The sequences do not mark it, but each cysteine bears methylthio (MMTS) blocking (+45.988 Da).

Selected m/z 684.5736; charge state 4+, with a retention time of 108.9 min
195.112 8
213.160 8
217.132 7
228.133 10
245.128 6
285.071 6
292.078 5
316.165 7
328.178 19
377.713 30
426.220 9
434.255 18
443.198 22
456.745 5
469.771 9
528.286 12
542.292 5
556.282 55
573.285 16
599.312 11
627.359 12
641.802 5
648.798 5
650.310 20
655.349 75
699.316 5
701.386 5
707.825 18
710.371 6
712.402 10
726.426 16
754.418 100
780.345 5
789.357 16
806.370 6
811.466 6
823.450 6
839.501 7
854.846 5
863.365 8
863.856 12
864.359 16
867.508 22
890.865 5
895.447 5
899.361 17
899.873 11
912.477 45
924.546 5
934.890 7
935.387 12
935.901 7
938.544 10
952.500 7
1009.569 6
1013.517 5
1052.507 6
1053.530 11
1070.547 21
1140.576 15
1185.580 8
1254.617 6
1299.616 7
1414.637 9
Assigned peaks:
426.22  y3 +NHR
573.29  y4 +F
701.39  y5 +K
912.48  y7 +PN
456.75  y7^2+
1013.52  y8 +T
1070.55  y9 +G
1185.58  y10 +D
1299.62  y11 +N
650.31  y11^2+
1414.64  y12 +N(deam)
707.83  y12^2+
789.36  y13^2+ +Y
863.86  y14^2+ +C
934.89  y16^2+ +AA
443.20  b4
556.28  b5 +I
655.35  b6 +V
328.18  b6^2+
754.42  b7 +V
377.71  b7^2+
867.51  b8 +L
434.26  b8^2+
938.54  b9 +A
469.77  b9^2+
1009.57  b10 +A
895.45  y7-17
1053.53  y9-17
641.80  y11-17^2+
699.32  y12-17^2+
780.35  y13-18^2+
854.85  y14-18^2+
890.87  y15-17^2+
528.29  a5
627.36  a6
726.43  a7
839.50  a8
213.16  int. IV
228.13  int. NI
292.08  int. AAC
864.36  y14^2+ isotope
935.39  y16^2+ isotope
Assignment: RGDNIVVLAACYN(deam)NDGTPNKFNHR
Confidence: very high, 98%
Elemental formula: C115H179N37O37S2; Monoisotopic mass: 2734.2704 Da; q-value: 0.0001; Precursor neutral mass: 2734.265 Da

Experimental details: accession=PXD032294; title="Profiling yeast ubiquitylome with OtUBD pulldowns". Material from Saccharomyces cerevisiae was analysed. Conditions of this sample: material: whole cell lysate, affinity pulldown eluate; medium: YPD; time: mid-exponential phase. Digested with trypsin. Source instrument: Q Exactive.